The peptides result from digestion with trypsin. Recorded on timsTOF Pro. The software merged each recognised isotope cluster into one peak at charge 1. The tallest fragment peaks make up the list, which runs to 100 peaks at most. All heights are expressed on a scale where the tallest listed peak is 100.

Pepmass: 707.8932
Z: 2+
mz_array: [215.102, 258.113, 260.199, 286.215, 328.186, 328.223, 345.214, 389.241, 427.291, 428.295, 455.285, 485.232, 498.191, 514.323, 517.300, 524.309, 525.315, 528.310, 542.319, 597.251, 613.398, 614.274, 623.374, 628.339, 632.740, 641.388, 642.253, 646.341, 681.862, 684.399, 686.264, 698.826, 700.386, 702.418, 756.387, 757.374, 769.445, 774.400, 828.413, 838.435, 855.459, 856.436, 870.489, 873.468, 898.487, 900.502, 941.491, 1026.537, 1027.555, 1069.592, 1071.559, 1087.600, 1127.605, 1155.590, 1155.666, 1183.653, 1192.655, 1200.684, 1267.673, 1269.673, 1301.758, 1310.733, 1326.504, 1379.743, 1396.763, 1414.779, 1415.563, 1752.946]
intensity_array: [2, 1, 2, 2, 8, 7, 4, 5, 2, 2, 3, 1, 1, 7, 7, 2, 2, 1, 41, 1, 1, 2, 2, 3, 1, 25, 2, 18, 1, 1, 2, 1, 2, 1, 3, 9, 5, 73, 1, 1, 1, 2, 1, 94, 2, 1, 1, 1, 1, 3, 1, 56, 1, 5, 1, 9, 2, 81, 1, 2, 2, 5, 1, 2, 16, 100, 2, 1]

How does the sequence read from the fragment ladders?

The precursor ion at m/z 707.8932 carries charge 2+, so its neutral mass is 1413.772 Da.

Stepping through the y ions from the C-terminus, beginning from water plus a proton (19.018):
y2 260.199: +241.181 = a gap consistent with K + L/I
y3 389.241: +129.042 = E
y4 517.300: +128.059 = Q
y5 646.341: +129.041 = E
y6 774.400: +128.059 = Q
y7 873.468: +99.068 = V
y(n) 1087.600: +214.132 = a gap consistent with L/I + T
y(n) 1200.684: +113.084 = L/I
Last y ion to whole peptide (MH+): 214.10 = a gap consistent with D + V

From the N-terminus, the b series, with one proton (1.007) as its origin:
b2 215.102: +214.095 = a gap consistent with D + V
b3 328.186: +113.084 = L/I
b(n) 542.319: +214.133 = a gap consistent with L/I + T
b(n) 641.388: +99.069 = V
b(n) 769.445: +128.057 = Q
b(n) 898.487: +129.042 = E
b(n) 1155.590: +257.103 = a gap consistent with A + W, or C(+57.02) + P, or E + Q
Delta (MH+ - H2O - last b): 241.18 = a gap consistent with K + L/I

These steps get as far as <gap 214.095>L<gap 214.133>VQEQE<gap 241.181>, leaving the gaps open. Leu and Ile weigh the same, so both are written L.

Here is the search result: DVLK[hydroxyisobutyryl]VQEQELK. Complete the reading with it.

214.095: DV, 214.095 by calculation
214.133: K[hydroxyisobutyryl], 214.132 by calculation
241.181: LK, 241.179 by calculation
Total: 1413.772 Da calculated, 1413.772 Da from the precursor.

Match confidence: highly likely
Explained peaks: 1414.78 precursor; 873.47 y7; 1200.68 y9; 774.40 y6; 1087.60 y8; 542.32 b4; 641.39 b5; 646.34 y5; 757.37 y6-NH3; 1183.65 y9-NH3; 328.19 b3; 328.22 LK[hydroxyisobutyryl] internal; 517.30 y4; 514.32 a4; 1155.59 b9; 389.24 y3; 769.45 b6; 1069.59 y8-H2O; 756.39 y6-H2O; 215.10 b2; 856.44 y7-NH3; 898.49 b7; 260.20 y2; 427.29 VLK[hydroxyisobutyryl] internal; 623.37 b5-H2O; 524.31 b4-H2O; 855.46 y7-H2O; 870.49 a7; 485.23 VQEQ internal